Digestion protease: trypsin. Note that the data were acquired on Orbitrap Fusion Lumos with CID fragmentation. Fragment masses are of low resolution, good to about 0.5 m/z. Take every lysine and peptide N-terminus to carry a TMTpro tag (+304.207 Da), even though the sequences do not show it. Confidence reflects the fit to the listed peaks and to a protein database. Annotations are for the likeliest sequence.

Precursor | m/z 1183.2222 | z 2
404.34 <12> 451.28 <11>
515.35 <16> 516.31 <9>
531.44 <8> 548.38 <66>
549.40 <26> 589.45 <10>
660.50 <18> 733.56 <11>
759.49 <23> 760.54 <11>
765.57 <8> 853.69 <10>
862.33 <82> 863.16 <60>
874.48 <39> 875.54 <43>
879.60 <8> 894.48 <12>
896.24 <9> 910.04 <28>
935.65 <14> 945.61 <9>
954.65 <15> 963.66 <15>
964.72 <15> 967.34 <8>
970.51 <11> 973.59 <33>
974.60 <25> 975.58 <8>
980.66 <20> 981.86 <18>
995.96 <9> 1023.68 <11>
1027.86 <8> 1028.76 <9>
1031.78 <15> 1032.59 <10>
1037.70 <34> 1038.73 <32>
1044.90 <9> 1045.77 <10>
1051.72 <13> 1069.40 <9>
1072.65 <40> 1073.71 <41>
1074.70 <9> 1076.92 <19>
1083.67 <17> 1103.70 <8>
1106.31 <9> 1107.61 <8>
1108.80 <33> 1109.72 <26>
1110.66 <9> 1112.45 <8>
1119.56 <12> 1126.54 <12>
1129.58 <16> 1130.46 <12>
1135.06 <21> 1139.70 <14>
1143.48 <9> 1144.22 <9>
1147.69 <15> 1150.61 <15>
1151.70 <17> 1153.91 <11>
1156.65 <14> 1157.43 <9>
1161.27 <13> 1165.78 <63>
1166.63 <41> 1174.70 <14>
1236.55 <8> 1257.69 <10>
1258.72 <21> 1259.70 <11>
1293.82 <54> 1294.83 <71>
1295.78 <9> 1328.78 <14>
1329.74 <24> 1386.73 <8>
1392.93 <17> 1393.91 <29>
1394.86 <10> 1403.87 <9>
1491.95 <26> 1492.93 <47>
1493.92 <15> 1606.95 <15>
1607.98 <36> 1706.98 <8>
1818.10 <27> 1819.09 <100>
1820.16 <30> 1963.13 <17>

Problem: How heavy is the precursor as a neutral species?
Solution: Take the m/z, subtract 1.00728, multiply what remains by 2, and you get 2364.430 Da.

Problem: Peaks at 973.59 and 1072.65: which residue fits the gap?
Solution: With a residue mass of 99.07, valine (V) matches the gap of 99.06.

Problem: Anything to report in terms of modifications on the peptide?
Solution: The answer is no.

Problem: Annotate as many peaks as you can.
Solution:
548.38 → y(2)
1293.82 → y(7)
1072.65 → b(8)
874.48 → b(6)
1037.70 → y(4)
1108.80 → y(5)
973.59 → b(7)
1818.10 → b(13)
1491.95 → y(9)
1109.72 → y(5) 13C
549.40 → y(2) 13C
974.60 → b(7) 13C
759.49 → b(5)
980.66 → y(3)
660.50 → b(4)
1392.93 → y(8)
1129.58 → b(9)
963.66 → y(3)-17
1606.95 → y(10)
1328.78 → b(11)
1130.46 → b(9) 13C
404.34 → b(1)
451.28 → y(1)
760.54 → b(5) 13C
1257.69 → b(10)
853.69 → y(11)^2+
589.45 → b(3)
945.61 → a(7)

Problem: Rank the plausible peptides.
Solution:
  VGQAVDVVGQAGKPK [99%]

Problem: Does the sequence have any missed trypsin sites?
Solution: No, none.